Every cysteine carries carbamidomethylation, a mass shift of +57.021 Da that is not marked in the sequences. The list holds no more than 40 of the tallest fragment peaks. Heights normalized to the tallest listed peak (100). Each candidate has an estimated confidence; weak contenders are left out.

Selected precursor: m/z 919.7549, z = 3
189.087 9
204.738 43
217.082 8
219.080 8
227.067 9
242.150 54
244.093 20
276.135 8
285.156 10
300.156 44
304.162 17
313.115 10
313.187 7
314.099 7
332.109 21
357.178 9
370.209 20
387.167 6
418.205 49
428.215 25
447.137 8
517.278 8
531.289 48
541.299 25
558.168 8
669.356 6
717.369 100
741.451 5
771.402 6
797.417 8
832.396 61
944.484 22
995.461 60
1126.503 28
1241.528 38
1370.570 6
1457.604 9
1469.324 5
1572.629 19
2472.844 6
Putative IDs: {"DALQLQQFIQDSEDMYDWLNER": "very strong, 99%"}
Modified residues: none | Chemical formula: C120H177N31O42S | Calculated mass: 2756.2388 Da | Precursor error: +1.5 ppm | Matched intensity: 87% | Backbone bonds with an ion: 17 of 21 | Observed mass: 2756.243 Da | Order not shown by the fragments: D1-L3, I9-Q10, E21-R22
Peak identities:
  304.162 y2
  418.205 y3
  531.289 y4
  717.369 y5
  832.396 y6
  995.461 y7
  1126.503 y8
  1241.528 y9
  1370.570 y10
  1457.604 y11
  1572.629 y12
  300.156 b3
  428.215 b4
  541.299 b5
  669.356 b6
  797.417 b7
  944.484 b8
  189.087 int(SE-CO)
  217.082 int(SE)
  242.150 int(LQ)
  244.093 int(QD)
  276.135 int(QF)
  313.187 int(ALQ)
  314.099 int(DSE-H2O)
  332.109 int(DSE)
  357.178 int(IQD)
  370.209 int(QLQ)
  447.137 int(DSED)
  517.278 int(LQQF)

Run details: The peptides come from proteins digested with trypsin. Mass spectrometer used: Q Exactive.